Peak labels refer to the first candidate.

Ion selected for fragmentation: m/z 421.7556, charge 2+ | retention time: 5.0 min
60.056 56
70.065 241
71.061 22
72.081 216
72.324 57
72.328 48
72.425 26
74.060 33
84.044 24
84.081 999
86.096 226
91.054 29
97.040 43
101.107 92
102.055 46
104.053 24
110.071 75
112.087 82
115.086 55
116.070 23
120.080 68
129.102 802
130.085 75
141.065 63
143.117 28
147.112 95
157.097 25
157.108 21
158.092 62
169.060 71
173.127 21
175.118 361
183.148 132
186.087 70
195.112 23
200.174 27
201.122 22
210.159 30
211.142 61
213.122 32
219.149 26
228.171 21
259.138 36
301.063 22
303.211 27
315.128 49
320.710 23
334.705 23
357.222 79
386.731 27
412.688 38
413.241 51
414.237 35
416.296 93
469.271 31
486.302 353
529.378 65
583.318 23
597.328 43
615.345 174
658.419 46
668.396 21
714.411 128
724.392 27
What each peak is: 70.065 = imm. P, 72.081 = imm. V, 74.060 = imm. T, 84.044 = imm. E-H2O, 84.081 = imm. K-NH3, 86.096 = imm. L/I, 101.107 = a1, 102.055 = imm. E, 112.087 = imm. R-NH3, 157.108 = y1-H2O, 158.092 = y1-NH3, 175.118 = y1, 200.174 = a2, 210.159 = b2-H2O, 211.142 = b2-NH3, 228.171 = b2, 259.138 = y2-NH3, 334.705 = b6^2, 413.241 = prec-NH3^2, 469.271 = y4-NH3, 486.302 = y4, 597.328 = y5-H2O, 615.345 = y5, 668.396 = b6, 714.411 = y6
What it could be:
1. KVEPLTR (prob. 98%)
PTMs: none
Elemental formula: C37H67N11O11
Calculated mass: 841.5022 Da
From protein: Adenosine 5'-phosphosulfate reductase (cysH, A0A0K2G739)
Taxon: Nitrospira moscoviensis
Neutral mass: 841.497 Da
Order taken from the database: P4-T6

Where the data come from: In terms of species, the sample is from Nitrospira moscoviensis. enzyme=trypsin. Instrument used: Q Exactive.